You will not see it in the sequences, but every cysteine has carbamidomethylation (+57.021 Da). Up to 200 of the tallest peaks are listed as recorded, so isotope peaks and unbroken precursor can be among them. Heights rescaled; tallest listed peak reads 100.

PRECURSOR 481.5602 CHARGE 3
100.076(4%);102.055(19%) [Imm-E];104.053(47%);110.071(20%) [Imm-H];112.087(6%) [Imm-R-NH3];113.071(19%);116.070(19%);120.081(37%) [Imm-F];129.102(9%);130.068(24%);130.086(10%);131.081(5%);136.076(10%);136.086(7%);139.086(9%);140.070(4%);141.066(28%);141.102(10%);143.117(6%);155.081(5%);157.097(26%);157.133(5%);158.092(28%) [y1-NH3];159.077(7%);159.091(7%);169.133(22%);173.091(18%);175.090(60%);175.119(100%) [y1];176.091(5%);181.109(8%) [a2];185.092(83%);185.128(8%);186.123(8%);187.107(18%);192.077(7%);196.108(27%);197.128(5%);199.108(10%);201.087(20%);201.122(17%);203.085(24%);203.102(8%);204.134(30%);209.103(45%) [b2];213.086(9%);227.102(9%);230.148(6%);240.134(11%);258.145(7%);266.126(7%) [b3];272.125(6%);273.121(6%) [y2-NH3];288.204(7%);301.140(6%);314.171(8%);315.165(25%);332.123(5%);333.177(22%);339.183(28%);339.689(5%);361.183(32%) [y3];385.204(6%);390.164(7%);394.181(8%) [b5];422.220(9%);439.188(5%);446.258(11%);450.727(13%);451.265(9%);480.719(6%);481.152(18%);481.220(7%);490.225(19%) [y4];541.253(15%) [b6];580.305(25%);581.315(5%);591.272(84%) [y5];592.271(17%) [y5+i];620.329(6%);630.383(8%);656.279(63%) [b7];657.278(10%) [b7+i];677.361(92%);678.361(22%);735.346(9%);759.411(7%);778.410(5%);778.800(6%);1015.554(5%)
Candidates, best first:
* AHGGAFDPVTEADR: secure, 99%
PTMs: none | Calculated mass: 1441.6586 Da | Mass error: +0.1 ppm | Share of listed intensity explained: 33% | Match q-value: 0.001 | Neutral mass: 1441.659 Da | Order taken from the database: A1-H2, G4-A5, P8-V9, A12-D13

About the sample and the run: The sample: organism: bioreactor microbial community (Methylocystis, Pseudoxanthomonas, Meiothermus); treatment: methane with selenate as electron acceptor. The protein sample was treated with trypsin for digestion. MS instrument: Q Exactive Plus | fragmentation: HCD.